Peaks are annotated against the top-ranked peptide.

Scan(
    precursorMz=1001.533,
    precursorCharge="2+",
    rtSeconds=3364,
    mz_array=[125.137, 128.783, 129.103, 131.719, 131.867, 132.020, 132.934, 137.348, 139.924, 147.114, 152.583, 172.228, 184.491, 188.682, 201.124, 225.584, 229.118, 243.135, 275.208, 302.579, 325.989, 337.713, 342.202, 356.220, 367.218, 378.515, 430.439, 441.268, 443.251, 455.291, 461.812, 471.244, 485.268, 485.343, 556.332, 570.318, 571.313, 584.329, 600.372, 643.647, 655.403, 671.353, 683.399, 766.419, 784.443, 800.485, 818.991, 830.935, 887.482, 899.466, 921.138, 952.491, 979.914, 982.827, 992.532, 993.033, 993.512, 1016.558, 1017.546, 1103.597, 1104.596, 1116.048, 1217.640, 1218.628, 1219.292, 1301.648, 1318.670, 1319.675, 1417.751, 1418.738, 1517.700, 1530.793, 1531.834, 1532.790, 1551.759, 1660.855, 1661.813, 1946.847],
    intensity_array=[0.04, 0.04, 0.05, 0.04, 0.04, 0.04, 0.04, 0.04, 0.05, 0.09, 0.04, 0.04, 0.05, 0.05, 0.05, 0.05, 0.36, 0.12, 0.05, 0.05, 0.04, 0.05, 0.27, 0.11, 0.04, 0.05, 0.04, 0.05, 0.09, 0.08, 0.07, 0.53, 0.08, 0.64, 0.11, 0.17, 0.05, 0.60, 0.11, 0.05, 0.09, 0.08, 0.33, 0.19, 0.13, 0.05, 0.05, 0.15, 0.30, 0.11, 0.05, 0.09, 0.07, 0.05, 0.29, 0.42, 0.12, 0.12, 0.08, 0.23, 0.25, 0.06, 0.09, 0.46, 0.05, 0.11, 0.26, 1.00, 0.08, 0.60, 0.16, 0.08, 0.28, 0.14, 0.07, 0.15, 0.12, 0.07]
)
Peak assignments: 147.114 y1 | 275.208 y2 | 485.343 y4 | 600.372 y5 | 800.485 y7 | 1016.558 y9 | 1103.597 y10 | 1218.628 y11 | 1319.675 y12 | 1418.738 y13 | 1531.834 y14 | 766.419 y14++ | 1660.855 y15 | 830.935 y15++ | 887.482 y16++ | 229.118 b2 | 342.202 b3 | 471.244 b4 | 584.329 b5 | 683.399 b6 | 784.443 b7 | 899.466 b8 | 1517.700 b14 | 129.103 y1-H2O | 1301.648 y12-H2O | 201.124 a2 | 443.251 a4 | 556.332 a5 | 655.403 a6 | 992.532 precursor-H2O++ | 993.033 precursor-NH3++ | 243.135 internal EI | 356.220 internal IEL | 1104.596 y10 iso1
Rank 1: VEIELVTN[+0.9840]SSESLDPIKK
Probability correct: 98%
Mods: deamidation on N8
Molecular formula: C87H148N20O33
Calculated monoisotopic mass: 2001.0518 Da
Share of listed intensity explained: 74%
Bonds covered: 13 of 17
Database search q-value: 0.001
From protein: Pre-mRNA-splicing factor ATP-dependent RNA helicase-like protein cdc28 (cdc28, Q10752)
Residues: 944-961
Neutral mass: 2001.051 Da

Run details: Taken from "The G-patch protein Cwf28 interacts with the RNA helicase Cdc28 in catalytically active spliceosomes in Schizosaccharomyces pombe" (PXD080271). Species of origin: Schizosaccharomyces pombe. Recorded for this sample: strain: h- cwf28-TAP::KanMX4; genotype: Cwf28 C-terminally TAP-tagged; material: tandem affinity purification eluate from cells; treatment: bait: Cwf28-TAP; medium: YE + 5S, 32 °C; extract: tandem affinity purification, tryptic digest. The protein sample was treated with trypsin for digestion. Setup: LTQ Orbitrap Elite, HCD.